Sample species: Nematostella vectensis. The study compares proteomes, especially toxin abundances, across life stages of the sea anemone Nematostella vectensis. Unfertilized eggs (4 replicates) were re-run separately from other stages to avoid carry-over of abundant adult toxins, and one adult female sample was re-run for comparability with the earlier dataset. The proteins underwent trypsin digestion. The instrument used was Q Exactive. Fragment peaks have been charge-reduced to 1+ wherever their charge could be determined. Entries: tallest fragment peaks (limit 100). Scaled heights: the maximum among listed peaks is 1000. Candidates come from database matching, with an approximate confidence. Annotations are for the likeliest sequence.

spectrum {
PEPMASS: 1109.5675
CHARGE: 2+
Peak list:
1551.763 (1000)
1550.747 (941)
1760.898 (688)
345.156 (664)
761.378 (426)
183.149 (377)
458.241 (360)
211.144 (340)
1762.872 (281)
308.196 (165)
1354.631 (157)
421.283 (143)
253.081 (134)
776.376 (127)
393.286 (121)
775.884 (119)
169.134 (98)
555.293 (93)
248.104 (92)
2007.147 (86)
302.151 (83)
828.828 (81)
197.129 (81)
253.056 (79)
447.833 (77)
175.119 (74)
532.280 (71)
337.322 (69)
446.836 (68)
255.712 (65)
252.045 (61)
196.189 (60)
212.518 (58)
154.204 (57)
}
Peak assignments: 175.119 (y1), 761.378 (y7), 1354.631 (y12), 1550.747 (y14), 775.884 (y14^2+), 1760.898 (y16), 248.104 (b2), 345.156 (b3), 458.241 (b4), 555.293 (b5), 169.134 (internal-PV-28), 183.149 (internal-PL-28), 197.129 (internal-PV), 211.144 (internal-PL), 302.151 (internal-AMV), 308.196 (internal-PLP), 421.283 (internal-PLPL), 1551.763 (y14 M+1)
Peptide: (carb)-GFPLPLPVYEAMVSGEEALR (possible, 40%)